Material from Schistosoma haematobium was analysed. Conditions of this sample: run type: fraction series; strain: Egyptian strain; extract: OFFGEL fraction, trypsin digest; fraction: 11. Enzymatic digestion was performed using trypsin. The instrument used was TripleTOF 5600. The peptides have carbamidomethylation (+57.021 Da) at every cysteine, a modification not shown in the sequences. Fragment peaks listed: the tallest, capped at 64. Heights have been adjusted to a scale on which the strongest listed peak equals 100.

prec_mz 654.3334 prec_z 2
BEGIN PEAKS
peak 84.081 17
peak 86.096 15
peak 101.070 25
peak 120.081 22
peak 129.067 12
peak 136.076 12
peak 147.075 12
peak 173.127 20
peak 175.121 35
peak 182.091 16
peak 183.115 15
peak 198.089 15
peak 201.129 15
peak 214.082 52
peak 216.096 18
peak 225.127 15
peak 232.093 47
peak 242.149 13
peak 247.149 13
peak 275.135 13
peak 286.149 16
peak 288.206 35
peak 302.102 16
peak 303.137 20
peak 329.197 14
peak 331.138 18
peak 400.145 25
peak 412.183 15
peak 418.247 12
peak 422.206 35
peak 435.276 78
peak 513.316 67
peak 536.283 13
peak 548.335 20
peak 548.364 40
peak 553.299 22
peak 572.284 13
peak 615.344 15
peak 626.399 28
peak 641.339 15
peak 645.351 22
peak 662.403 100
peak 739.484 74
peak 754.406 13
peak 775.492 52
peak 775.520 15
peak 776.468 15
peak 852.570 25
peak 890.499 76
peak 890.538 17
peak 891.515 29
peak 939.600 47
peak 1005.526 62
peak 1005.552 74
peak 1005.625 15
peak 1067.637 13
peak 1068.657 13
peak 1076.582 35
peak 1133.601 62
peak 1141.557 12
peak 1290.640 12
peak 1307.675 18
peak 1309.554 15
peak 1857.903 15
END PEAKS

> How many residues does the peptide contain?
The peptide is 12 residues long.

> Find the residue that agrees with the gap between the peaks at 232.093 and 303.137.
The gap is 71.044, which matches alanine (A), residue mass 71.037.

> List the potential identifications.
1. SSGADDLNLFLR | confident, 99%

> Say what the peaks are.
86.096 = immonium L/I, 101.070 = int(GA-CO), 120.081 = immonium F, 129.067 = int(GA), 147.075 = a2, 175.121 = y1, 214.082 = b3-H2O, 232.093 = b3, 275.135 = a4, 288.206 = y2, 302.102 = int(ADD), 303.137 = b4, 400.145 = b5-H2O, 418.247 = y3-NH3, 435.276 = y3, 548.364 = y4, 662.403 = y5, 775.492 = y6, 890.499 = y7, 1005.526 = y8, 1076.582 = y9, 1133.601 = y10, 1307.675 = parent

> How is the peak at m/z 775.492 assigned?
Ion y6 is the peak at m/z 775.492: the last 6 residues (LNLFLR), charge 1+.